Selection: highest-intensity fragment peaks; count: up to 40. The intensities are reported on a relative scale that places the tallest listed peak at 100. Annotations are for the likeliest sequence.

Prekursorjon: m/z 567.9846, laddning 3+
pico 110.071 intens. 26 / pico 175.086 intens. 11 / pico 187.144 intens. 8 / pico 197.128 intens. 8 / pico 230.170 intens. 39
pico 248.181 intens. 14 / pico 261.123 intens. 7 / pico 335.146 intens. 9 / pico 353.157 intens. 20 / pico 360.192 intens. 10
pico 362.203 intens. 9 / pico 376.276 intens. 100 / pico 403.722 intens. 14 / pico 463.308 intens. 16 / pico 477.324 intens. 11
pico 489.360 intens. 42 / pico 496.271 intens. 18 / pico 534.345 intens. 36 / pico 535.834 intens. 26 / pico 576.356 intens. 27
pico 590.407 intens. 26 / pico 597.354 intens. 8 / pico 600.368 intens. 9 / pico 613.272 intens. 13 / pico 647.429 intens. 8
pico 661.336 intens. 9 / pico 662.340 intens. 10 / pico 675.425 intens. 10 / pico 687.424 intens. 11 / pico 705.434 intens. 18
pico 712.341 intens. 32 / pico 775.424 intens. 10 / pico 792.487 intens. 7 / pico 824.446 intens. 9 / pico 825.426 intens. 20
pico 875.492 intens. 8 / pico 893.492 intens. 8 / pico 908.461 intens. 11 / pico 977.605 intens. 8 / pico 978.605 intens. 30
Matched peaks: 110.071: H immonium | 230.170: whole tag | 261.123: internal PY | 335.146: b3-H2O | 353.157: b3 | 360.192: internal PYV | 376.276: y1 | 489.360: y2 | 590.407: y3 | 613.272: b5 | 687.424: y4-H2O | 705.434: y4 | 712.341: b6 | 825.426: b7 | 908.461: b8-H2O
ID: SQHPYVLTADTLK[TMT6plex] - 0.99
Calculated monoisotopic mass: 1700.9300 Da
Matched intensity: 53%
From protein: Collagen type VI alpha 3 chain (COL6A3, A0ABI7X184)
Protein positions: 1713-1725
Measured neutral mass: 1700.932 Da
Order not fixed by the main ion series: S1-H3, P4-Y5, T8-A9

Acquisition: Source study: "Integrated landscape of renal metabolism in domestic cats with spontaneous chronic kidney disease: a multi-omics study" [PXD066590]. The sample was sourced from Felis catus. Experimental condition: material: kidney medulla. Protease: trypsin. MS used: Orbitrap Fusion Lumos.